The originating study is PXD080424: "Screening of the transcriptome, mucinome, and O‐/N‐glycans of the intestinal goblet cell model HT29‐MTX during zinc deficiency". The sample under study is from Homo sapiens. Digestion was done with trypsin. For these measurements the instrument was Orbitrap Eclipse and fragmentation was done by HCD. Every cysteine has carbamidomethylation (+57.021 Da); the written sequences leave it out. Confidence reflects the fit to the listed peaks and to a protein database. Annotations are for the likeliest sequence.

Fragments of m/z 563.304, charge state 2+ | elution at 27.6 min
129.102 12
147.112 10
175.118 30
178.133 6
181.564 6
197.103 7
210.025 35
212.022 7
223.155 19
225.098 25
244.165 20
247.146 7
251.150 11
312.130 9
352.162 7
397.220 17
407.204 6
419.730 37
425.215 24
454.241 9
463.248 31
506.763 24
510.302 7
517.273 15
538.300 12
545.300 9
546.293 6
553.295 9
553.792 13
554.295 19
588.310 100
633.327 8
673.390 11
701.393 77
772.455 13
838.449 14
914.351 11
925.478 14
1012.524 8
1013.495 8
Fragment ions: y1 at 175.118 | y4 at 517.273 | y5 at 588.310 | y6 at 701.393 | y7 at 838.449 | y7^2 at 419.730 | y8 at 925.478 | y8^2 at 463.248 | y9 at 1012.524 | y9^2 at 506.763 | b4 at 425.215 | b5 at 538.300 | y8-H2O^2 at 454.241 | b4-H2O at 407.204 | a4 at 397.220 | a5 at 510.302 | prec-H2O^2 at 554.295 | int(SH-CO) at 197.103 | int(HI-CO) at 223.155 | int(SH) at 225.098 | int(HI) at 251.150 | int(SSH) at 312.130
First choice: LSSHIANVER
How sure: firm
Mods: none | Elemental formula: C47H80N16O16 | Monoisotopic mass: 1124.5938 Da | Termini: one end was not made by the enzyme